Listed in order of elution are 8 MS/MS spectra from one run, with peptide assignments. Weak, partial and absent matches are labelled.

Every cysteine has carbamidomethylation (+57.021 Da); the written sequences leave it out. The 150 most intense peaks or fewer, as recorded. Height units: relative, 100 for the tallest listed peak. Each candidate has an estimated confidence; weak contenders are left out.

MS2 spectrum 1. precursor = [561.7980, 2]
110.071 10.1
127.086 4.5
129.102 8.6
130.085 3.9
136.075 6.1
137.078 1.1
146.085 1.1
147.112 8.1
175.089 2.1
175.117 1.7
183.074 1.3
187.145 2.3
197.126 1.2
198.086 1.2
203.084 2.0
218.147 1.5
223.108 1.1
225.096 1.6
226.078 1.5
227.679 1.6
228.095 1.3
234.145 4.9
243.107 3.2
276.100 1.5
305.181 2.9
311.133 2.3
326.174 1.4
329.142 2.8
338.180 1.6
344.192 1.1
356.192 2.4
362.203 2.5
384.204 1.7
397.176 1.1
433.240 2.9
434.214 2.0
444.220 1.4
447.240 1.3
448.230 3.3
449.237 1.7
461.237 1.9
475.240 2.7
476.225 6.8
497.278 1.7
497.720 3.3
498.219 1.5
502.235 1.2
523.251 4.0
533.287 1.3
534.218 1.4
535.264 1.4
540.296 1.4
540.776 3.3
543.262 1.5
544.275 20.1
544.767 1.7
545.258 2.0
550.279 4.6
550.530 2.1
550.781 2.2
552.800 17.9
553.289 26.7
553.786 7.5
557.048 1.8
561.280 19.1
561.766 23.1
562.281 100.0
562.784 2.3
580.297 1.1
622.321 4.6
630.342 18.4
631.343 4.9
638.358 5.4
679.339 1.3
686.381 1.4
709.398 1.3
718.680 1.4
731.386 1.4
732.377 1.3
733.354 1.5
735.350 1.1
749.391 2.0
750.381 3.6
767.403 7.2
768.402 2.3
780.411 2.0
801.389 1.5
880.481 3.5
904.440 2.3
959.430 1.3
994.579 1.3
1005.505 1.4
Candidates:
#1 QNIHPVESAK, confident, 99%
Formula: C48H79N15O16
Calculated monoisotopic mass: 1121.5829 Da
Error: -1.3 ppm
Matched intensity: 29%
Protein: Nucleobindin-2 (NUCB2, P80303)
Observed mass: 1121.581 Da
Fragment matches: 110.071 (immonium H) | 129.102 (y1-H2O) | 130.085 (y1-NH3) | 147.112 (y1) | 197.126 (int(PV)) | 218.147 (y2) | 225.096 (b2-H2O) | 226.078 (b2-NH3) | 243.107 (b2) | 305.181 (y3) | 338.180 (b3-H2O) | 356.192 (b3) | 384.204 (y7 2+) | 444.220 (b8-H2O 2+) | 475.240 (b4-H2O) | 476.225 (b4-NH3) | 533.287 (y5) | 553.289 (precursor-NH3 2+) | 630.342 (y6) | 631.343 (y6 isotope) | 749.391 (y7-H2O) | 750.381 (y7-NH3) | 767.403 (y7) | 768.402 (y7 isotope) | 801.389 (b7-NH3) | 880.481 (y8)

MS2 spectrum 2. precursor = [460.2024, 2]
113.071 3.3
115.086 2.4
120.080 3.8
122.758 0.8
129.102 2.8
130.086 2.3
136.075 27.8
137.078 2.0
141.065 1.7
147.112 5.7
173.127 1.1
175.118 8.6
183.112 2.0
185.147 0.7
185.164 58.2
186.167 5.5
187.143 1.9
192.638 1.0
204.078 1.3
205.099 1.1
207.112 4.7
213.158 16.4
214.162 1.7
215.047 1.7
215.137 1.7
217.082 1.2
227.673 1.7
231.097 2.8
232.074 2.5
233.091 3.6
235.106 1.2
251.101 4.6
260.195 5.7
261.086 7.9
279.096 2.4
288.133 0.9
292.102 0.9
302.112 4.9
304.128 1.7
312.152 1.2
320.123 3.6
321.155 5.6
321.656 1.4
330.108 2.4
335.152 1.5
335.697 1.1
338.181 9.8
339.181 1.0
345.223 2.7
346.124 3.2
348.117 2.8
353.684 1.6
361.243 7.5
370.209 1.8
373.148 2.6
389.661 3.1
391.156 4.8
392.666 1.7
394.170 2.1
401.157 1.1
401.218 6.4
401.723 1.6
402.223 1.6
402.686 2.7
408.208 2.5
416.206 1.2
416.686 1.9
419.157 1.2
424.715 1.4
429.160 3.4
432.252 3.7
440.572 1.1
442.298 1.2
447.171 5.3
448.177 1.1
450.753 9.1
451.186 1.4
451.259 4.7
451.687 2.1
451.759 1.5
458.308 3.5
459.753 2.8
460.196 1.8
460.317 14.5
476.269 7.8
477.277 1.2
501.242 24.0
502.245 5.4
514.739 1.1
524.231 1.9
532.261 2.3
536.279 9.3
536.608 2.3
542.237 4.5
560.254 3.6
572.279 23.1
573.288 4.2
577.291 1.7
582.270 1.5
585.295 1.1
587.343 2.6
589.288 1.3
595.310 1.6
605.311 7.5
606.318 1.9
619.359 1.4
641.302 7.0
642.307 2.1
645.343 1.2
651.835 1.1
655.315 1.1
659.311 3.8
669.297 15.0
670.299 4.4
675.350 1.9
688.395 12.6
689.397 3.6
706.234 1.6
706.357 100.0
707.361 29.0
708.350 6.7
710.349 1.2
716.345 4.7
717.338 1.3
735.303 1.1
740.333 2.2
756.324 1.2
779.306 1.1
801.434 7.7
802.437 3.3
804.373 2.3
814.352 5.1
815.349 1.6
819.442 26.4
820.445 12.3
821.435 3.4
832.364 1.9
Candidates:
#1 D(-18.01)YSAYYR, likely, 65%
#2 DYS(-18.01)AYYR, unlikely, 20%
The site of the modification is ambiguous.
Protein: Keratin, type I cytoskeletal 20 (KRT20, P35900)
Observed mass: 918.390 Da
Fragment matches (top candidate): 136.075 (immonium Y) | 137.078 (immonium Y isotope) | 175.118 (y1) | 233.091 (a2) | 261.086 (b2) | 320.123 (a3) | 321.155 (y2-NH3) | 330.108 (b3-H2O) | 338.181 (y2) | 339.181 (y2 isotope) | 348.117 (b3) | 391.156 (a4) | 402.686 (y6-H2O 2+) | 419.157 (b4) | 451.687 (precursor-NH3 2+) | 460.196 (precursor 2+) | 501.242 (y3) | 502.245 (y3 isotope) | 572.279 (y4) | 573.288 (y4 isotope) | 641.302 (y5-H2O) | 642.307 (y5-H2O isotope) | 659.311 (y5)

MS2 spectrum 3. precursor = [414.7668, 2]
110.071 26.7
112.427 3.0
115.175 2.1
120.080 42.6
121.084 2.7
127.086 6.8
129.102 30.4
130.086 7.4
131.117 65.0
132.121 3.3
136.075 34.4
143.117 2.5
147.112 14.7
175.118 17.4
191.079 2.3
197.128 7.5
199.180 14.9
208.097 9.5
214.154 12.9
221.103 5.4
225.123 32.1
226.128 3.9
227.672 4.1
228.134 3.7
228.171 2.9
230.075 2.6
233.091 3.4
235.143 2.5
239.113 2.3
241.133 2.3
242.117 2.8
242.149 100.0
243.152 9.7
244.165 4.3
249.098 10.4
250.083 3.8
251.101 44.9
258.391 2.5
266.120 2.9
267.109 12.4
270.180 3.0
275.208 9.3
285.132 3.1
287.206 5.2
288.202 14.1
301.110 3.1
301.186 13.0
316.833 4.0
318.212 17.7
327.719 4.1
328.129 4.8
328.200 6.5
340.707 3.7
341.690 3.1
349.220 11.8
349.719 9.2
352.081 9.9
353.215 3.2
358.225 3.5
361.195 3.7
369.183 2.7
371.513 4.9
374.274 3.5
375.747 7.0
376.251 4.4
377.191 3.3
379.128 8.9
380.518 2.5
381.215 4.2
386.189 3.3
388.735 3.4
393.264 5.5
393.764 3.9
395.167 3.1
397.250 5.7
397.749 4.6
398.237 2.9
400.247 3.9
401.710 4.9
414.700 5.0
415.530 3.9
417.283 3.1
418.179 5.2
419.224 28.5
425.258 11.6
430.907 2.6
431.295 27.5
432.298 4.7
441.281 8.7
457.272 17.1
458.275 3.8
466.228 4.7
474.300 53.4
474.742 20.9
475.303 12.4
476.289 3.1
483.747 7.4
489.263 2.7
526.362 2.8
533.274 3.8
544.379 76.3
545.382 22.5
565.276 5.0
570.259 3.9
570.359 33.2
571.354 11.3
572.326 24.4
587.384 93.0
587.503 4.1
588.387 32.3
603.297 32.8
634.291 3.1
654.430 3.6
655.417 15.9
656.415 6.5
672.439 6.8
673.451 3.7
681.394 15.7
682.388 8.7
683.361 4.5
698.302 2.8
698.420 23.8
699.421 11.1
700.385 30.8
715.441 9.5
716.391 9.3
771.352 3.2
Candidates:
#1 LQIGVK(+43.01)K, probable, 90%
Formula: C37H69N11O10
Calculated monoisotopic mass: 827.5229 Da
Error: -4.6 ppm
Matched intensity: 36%
Protein: Peptidyl-prolyl cis-trans isomerase FKBP2 (FKBP2, P26885)
Observed mass: 827.519 Da
Fragment matches: 129.102 (y1-H2O) | 130.086 (y1-NH3) | 147.112 (y1) | 214.154 (a2) | 225.123 (b2-NH3) | 226.128 (b2-NH3 isotope) | 242.149 (b2) | 243.152 (b2 isotope) | 270.180 (int(IGV)) | 301.186 (y2-NH3) | 318.212 (y2) | 358.225 (y6 2+) | 398.237 (int(QIGV)) | 417.283 (y3) | 441.281 (int(IGVK(+43.01))) | 457.272 (y4-NH3) | 458.275 (y4-NH3 isotope) | 474.300 (y4) | 475.303 (y4 isotope) | 570.359 (y5-NH3) | 587.384 (y5) | 588.387 (y5 isotope) | 698.420 (y6-NH3) | 699.421 (y6-NH3 isotope) | 715.441 (y6)

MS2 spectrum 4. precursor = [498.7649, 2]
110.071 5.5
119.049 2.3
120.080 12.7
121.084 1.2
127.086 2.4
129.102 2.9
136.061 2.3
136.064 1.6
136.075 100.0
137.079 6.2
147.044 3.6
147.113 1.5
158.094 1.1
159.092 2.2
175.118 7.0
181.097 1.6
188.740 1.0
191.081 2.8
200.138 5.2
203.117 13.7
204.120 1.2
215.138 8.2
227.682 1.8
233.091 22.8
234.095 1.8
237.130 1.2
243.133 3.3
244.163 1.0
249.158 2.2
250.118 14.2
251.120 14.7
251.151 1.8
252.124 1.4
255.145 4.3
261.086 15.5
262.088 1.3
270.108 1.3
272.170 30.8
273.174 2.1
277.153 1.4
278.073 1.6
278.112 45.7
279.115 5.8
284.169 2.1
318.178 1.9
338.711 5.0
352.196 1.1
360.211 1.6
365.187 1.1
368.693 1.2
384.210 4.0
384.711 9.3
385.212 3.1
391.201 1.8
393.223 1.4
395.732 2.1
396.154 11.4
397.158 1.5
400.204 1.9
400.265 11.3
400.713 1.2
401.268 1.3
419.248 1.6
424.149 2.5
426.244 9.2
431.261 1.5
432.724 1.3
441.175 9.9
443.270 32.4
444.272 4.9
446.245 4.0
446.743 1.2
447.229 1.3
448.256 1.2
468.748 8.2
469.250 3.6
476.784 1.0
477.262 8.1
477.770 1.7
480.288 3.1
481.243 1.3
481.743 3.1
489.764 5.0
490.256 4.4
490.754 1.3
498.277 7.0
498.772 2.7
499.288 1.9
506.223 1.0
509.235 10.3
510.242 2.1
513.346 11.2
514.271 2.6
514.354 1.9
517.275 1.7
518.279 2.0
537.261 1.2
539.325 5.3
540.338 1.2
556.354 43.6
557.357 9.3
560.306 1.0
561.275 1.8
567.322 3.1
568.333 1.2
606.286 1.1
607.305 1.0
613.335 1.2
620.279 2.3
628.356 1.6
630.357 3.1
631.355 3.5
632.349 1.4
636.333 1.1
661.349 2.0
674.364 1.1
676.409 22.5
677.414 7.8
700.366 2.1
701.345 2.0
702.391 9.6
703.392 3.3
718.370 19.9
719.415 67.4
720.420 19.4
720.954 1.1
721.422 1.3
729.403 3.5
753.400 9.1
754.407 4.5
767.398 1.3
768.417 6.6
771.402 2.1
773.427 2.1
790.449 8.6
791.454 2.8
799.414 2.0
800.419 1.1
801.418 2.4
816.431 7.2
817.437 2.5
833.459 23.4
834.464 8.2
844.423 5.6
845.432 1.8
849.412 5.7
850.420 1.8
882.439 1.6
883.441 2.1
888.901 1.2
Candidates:
#1 YNYLK(+43.01)PR, probable, 90%
Formula: C46H69N13O12
Calculated monoisotopic mass: 995.5189 Da
Error: -3.6 ppm
Matched intensity: 55%
Protein: ATP synthase F(0) complex subunit e, mitochondrial (ATP5ME, P56385)
Observed mass: 995.515 Da
Fragment matches: 136.075 (immonium Y) | 137.079 (immonium Y isotope) | 158.094 (y1-NH3) | 175.118 (y1) | 249.158 (int(YL-CO)) | 250.118 (a2) | 255.145 (y2-NH3) | 261.086 (b2-NH3) | 262.088 (b2-NH3 isotope) | 272.170 (y2) | 273.174 (y2 isotope) | 277.153 (int(YL)) | 278.112 (b2) | 279.115 (b2 isotope) | 360.211 (y5 2+) | 424.149 (b3-NH3) | 426.244 (y3-NH3) | 441.175 (b3) | 443.270 (y3) | 444.272 (y3 isotope) | 448.256 (int(YLK(+43.01))) | 489.764 (precursor-H2O 2+) | 490.256 (precursor-NH3 2+) | 490.754 (precursor-NH3 2+ isotope) | 539.325 (y4-NH3) | 556.354 (y4) | 557.357 (y4 isotope) | 702.391 (y5-NH3) | 703.392 (y5-NH3 isotope) | 719.415 (y5) | 720.420 (y5 isotope) | 721.422 (y5 2nd isotope) | 816.431 (y6-NH3) | 817.437 (y6-NH3 isotope) | 833.459 (y6) | 834.464 (y6 isotope)

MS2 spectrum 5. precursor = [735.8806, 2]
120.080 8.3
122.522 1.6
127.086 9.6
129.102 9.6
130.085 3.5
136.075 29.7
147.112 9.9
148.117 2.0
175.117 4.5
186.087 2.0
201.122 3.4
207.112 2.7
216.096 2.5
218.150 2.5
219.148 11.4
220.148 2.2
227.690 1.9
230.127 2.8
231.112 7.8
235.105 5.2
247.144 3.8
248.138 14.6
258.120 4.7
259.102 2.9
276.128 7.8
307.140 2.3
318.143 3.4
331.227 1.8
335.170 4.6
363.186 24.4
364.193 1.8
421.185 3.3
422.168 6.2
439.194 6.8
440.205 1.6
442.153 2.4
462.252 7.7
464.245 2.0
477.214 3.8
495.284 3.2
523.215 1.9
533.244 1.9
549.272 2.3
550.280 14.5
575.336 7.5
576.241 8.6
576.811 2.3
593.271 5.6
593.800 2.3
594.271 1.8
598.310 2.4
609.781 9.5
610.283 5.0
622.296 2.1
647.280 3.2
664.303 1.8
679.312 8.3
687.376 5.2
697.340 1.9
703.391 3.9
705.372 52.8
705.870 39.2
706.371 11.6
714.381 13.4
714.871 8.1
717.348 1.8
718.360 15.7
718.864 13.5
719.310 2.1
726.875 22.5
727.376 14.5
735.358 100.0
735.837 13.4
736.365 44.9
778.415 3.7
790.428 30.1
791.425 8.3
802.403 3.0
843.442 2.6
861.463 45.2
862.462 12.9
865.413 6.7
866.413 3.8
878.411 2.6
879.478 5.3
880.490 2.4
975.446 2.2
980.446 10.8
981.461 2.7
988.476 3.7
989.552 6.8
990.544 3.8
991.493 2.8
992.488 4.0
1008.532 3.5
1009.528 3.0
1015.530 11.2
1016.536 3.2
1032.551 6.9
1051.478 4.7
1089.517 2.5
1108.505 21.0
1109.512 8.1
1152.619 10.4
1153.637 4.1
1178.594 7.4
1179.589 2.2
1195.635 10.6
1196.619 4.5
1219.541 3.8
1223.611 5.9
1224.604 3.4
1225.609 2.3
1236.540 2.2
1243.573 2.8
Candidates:
#1 QFYK(+43.01)ASQLVSEK, probable, 90%
Formula: C66H103N17O21
Calculated monoisotopic mass: 1469.7514 Da
Error: -3.3 ppm
Matched intensity: 38%
Protein: Endophilin-A2 (SH3GL1, Q99961)
Observed mass: 1469.747 Da
Fragment matches: 120.080 (immonium F) | 129.102 (y1-H2O) | 130.085 (y1-NH3) | 136.075 (immonium Y) | 147.112 (y1) | 148.117 (y1 isotope) | 216.096 (int(SQ)) | 248.138 (a2) | 258.120 (b2-H2O) | 259.102 (b2-NH3) | 276.128 (b2) | 335.170 (int(YK(+43.01))) | 363.186 (y3) | 364.193 (y3 isotope) | 421.185 (b3-H2O) | 422.168 (b3-NH3) | 439.194 (b3) | 440.205 (b7-NH3 2+) | 462.252 (y4) | 575.336 (y5) | 593.271 (b4-NH3) | 594.271 (b4-NH3 isotope) | 598.310 (b10 2+) | 664.303 (b5-NH3) | 703.391 (y6) | 726.875 (precursor-H2O 2+) | 727.376 (precursor-H2O 2+ isotope) | 790.428 (y7) | 791.425 (y7 isotope) | 843.442 (y8-H2O) | 861.463 (y8) | 862.462 (y8 isotope) | 878.411 (b7-H2O) | 991.493 (b8-H2O) | 992.488 (b8-NH3) | 1015.530 (y9-NH3) | 1016.536 (y9-NH3 isotope) | 1032.551 (y9) | 1178.594 (b10-NH3) | 1179.589 (b10-NH3 isotope) | 1195.635 (y10)

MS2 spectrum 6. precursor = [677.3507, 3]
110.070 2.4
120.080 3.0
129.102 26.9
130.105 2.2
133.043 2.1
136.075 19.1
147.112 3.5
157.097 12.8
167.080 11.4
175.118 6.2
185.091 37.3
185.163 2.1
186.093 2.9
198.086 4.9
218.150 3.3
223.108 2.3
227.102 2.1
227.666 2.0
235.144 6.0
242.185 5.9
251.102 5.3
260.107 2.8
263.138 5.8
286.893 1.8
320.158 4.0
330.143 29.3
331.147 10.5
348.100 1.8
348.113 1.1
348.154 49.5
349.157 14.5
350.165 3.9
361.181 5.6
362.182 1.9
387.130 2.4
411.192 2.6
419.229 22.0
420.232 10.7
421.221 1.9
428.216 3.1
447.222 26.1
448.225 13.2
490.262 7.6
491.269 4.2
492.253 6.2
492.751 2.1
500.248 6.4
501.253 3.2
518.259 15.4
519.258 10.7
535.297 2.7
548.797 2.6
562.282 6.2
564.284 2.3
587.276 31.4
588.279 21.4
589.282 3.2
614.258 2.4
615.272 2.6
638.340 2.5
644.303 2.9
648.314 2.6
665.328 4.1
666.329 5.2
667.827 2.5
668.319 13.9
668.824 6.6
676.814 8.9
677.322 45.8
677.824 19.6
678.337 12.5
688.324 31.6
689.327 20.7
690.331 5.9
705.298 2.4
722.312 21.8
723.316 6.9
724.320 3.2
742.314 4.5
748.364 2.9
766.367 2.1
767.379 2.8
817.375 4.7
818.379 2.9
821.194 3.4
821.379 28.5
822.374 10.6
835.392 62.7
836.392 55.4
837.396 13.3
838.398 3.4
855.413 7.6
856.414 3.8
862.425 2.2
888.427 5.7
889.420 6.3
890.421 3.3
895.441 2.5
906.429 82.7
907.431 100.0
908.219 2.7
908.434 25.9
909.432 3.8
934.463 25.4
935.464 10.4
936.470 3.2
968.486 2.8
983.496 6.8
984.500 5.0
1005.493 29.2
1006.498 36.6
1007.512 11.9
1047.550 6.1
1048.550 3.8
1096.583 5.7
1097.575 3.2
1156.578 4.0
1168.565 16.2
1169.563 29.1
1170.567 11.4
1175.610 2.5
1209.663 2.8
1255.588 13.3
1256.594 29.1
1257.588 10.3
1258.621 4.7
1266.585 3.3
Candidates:
#1 LKPECVQQLLVCSQEAK, probable, 90%
Formula: C86H148N24O28S2
Calculated monoisotopic mass: 2029.0336 Da
Error: -1.7 ppm
Matched intensity: 14%
Protein: Cytidine deaminase (CDA, P32320)
Observed mass: 2029.030 Da
Fragment matches: 129.102 (y1-H2O) | 130.105 (y1-H2O isotope) | 133.043 (immonium C(cam)) | 147.112 (y1) | 218.150 (y2) | 242.185 (b2) | 411.192 (y7 2+) | 492.253 (b8 2+) | 492.751 (b8 2+ isotope) | 548.797 (b9 2+) | 562.282 (y5) | 722.312 (y6) | 723.316 (y6 isotope) | 724.320 (y6 2nd isotope) | 821.379 (y7) | 934.463 (y8) | 935.464 (y8 isotope) | 936.470 (y8 2nd isotope) | 983.496 (b8) | 984.500 (b8 isotope) | 1047.550 (y9) | 1048.550 (y9 isotope) | 1096.583 (b9) | 1175.610 (y10) | 1209.663 (b10)

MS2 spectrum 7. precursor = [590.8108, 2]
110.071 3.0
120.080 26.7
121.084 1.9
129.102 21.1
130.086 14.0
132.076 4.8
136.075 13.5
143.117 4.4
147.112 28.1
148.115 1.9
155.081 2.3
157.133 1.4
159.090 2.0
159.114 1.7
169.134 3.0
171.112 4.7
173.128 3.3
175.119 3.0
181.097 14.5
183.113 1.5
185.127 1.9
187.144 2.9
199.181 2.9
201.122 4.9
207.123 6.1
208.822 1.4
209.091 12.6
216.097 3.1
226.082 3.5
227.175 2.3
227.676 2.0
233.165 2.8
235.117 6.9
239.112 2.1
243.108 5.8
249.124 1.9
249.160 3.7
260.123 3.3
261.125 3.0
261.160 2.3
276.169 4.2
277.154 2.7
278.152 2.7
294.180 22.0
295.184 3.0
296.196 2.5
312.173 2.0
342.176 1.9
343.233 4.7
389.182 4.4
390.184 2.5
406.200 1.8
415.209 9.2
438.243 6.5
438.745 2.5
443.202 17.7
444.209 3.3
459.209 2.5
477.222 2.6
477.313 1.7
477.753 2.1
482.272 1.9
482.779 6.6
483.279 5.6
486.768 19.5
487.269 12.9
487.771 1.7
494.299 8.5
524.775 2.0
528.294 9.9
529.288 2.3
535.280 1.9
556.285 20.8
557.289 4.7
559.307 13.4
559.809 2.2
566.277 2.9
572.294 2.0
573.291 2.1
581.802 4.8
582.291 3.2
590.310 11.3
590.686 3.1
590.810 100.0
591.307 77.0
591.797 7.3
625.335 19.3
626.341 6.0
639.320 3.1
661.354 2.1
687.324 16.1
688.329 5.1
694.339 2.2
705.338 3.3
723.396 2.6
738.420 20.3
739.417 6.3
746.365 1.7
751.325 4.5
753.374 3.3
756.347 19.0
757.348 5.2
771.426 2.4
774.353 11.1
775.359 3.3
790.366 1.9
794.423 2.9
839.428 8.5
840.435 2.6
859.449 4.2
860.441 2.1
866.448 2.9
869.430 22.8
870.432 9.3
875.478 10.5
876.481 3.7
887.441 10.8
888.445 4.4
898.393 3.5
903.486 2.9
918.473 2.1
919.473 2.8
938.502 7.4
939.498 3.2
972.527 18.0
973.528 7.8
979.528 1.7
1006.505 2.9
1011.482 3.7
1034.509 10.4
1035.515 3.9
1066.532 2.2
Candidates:
#1 (-18.01)-EPPHLMSIFK, likely, 75%
Observed mass: 1179.607 Da
Fragment matches: 110.071 (immonium H) | 120.080 (immonium F) | 121.084 (immonium F isotope) | 129.102 (y1-H2O) | 130.086 (y1-NH3) | 147.112 (y1) | 148.115 (y1 isotope) | 173.128 (int(SI-CO)) | 181.097 (a2) | 183.113 (int(SI-H2O)) | 201.122 (int(SI)) | 207.123 (int(PH-CO)) | 209.091 (b2) | 233.165 (int(IF-CO)) | 235.117 (int(PH)) | 261.160 (int(IF)) | 276.169 (y2-H2O) | 277.154 (y2-NH3) | 278.152 (a3) | 294.180 (y2) | 295.184 (y2 isotope) | 415.209 (a4) | 438.243 (y7 2+) | 438.745 (y7 2+ isotope) | 443.202 (b4) | 444.209 (b4 isotope) | 486.768 (y8 2+) | 487.269 (y8 2+ isotope) | 487.771 (y8 2+ 2nd isotope) | 494.299 (y4) | 528.294 (a5) | 556.285 (b5) | 557.289 (b5 isotope) | 566.277 (int(PHLMS)) | 581.802 (precursor-H2O 2+) | 590.810 (precursor 2+) | 591.307 (precursor 2+ isotope) | 625.335 (y5) | 626.341 (y5 isotope) | 687.324 (b6) | 688.329 (b6 isotope) | 738.420 (y6) | 739.417 (y6 isotope) | 746.365 (a7) | 756.347 (b7-H2O) | 757.348 (b7-H2O isotope) | 774.353 (b7) | 775.359 (b7 isotope) | 859.449 (a8) | 869.430 (b8-H2O) | 870.432 (b8-H2O isotope) | 875.478 (y7) | 876.481 (y7 isotope) | 887.441 (b8) | 888.445 (b8 isotope) | 972.527 (y8) | 973.528 (y8 isotope) | 1034.509 (b9) | 1035.515 (b9 isotope)

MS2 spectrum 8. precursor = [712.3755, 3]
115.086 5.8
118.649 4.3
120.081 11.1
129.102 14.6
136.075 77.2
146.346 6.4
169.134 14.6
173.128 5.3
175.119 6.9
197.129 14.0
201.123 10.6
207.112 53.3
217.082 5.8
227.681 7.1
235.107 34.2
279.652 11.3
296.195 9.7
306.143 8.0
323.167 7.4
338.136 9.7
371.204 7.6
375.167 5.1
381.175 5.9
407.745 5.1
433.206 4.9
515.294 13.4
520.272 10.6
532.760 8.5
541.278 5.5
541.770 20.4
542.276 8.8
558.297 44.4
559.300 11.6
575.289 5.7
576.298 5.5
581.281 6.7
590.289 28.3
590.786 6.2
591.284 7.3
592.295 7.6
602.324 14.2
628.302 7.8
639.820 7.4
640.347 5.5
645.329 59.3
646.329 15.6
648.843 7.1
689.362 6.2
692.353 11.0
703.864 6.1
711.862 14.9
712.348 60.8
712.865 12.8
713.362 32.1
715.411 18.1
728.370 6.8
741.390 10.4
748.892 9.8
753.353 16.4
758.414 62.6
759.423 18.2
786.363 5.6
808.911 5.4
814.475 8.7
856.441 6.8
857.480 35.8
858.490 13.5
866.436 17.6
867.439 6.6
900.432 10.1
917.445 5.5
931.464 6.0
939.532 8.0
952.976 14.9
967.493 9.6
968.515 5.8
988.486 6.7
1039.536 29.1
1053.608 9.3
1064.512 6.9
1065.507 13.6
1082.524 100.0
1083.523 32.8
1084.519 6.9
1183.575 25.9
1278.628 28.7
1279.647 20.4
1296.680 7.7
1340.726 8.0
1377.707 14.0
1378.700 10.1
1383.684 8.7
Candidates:
#1 KYEQGFITDPVVLSPK(+43.01)DR, probable, 90%
Formula: C96H151N25O30
Calculated monoisotopic mass: 2134.1059 Da
Error: -0.6 ppm
Matched intensity: 59%
Protein: Inosine-5'-monophosphate dehydrogenase 2 (IMPDH2, P12268)
Observed mass: 2134.105 Da
Fragment matches: 120.081 (immonium F) | 136.075 (immonium Y) | 169.134 (int(PV-CO)) | 173.128 (int(LS-CO)) | 175.119 (y1) | 197.129 (int(PV)) | 201.123 (int(LS)) | 217.082 (int(TD)) | 279.652 (y4 2+) | 296.195 (int(PVV)) | 323.167 (y5 2+) | 371.204 (y6-NH3 2+) | 532.760 (b9-H2O 2+) | 541.278 (y4-NH3) | 541.770 (b9 2+) | 542.276 (b9 2+ isotope) | 558.297 (y4) | 559.300 (y4 isotope) | 581.281 (b10-H2O 2+) | 590.289 (b10 2+) | 590.786 (b10 2+ isotope) | 591.284 (b10 2+ 2nd isotope) | 628.302 (y5-NH3) | 639.820 (b11 2+) | 645.329 (y5) | 646.329 (y5 isotope) | 689.362 (b12 2+) | 741.390 (y6-NH3) | 753.353 (b6) | 758.414 (y6) | 759.423 (y6 isotope) | 857.480 (y7) | 858.490 (y7 isotope) | 866.436 (b7) | 867.439 (b7 isotope) | 939.532 (y8-NH3) | 967.493 (b8) | 1053.608 (y9) | 1064.512 (b9-H2O) | 1065.507 (b9-NH3) | 1082.524 (b9) | 1083.523 (b9 isotope) | 1084.519 (b9 2nd isotope) | 1278.628 (b11) | 1377.707 (b12) | 1378.700 (b12 isotope)

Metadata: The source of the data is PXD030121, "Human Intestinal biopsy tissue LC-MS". The biological source of the sample is Homo sapiens. Recorded for this sample: material: colon biopsy tissue; clinical group: severe ulcerative colitis; treatment: none (no infliximab history). The proteins underwent trypsin digestion. The instrument in this experiment was Orbitrap Exploris 480; ions were fragmented by HCD.